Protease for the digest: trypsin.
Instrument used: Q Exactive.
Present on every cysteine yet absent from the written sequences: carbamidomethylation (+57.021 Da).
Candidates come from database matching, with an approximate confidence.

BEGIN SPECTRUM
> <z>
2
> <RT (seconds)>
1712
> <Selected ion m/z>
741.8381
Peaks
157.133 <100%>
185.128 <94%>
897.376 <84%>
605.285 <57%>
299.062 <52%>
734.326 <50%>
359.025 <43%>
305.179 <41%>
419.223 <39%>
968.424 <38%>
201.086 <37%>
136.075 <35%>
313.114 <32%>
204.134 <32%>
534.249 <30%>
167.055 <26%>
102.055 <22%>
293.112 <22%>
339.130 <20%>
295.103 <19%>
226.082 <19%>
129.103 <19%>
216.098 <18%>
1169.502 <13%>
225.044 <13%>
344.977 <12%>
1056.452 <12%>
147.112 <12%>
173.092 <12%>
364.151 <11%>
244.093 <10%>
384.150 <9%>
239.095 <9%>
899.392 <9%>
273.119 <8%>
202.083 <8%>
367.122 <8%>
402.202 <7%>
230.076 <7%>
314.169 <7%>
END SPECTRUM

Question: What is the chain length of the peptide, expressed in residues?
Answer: Number of residues: 14.

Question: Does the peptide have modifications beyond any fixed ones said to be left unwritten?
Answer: No.

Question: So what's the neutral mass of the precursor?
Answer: 1481.662 Da; that is (m/z − 1.00728) times 2.

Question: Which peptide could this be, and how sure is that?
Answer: LAENSAYEADNTGK, probability 0.99

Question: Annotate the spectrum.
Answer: y1+ = 147.11 | y2+ = 204.13 | y3+ = 305.18 | y4+ = 419.22 | y5+ = 534.25 | y6+ = 605.29 | y7+ = 734.33 | y9+ = 968.42 | y11+ = 1169.50 | b2+ = 185.13 | b3+ = 314.17 | y1-H2O+ = 129.10 | a2+ = 157.13 | internal AE-CO = 173.09 | internal AE = 201.09 | internal NS = 202.08 | internal NT = 216.10 | internal EN-H2O = 226.08 | internal DN = 230.08 | internal EN = 244.09 | internal NSA = 273.12 | internal YE = 293.11 | internal AYE = 364.15 | imm(E) = 102.06 | imm(Y) = 136.08

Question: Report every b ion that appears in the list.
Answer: b2 and b3.

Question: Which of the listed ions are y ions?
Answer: y1, y2, y3, y4, y5, y6, y7, y9 and y11.

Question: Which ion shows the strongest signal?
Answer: The m/z 157.133 peak is a2+, meaning the first 2 residues (LA), charge 1+, minus CO.

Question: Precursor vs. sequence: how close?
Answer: m/z calculated: 741.8390. Resulting error: -1.2 ppm.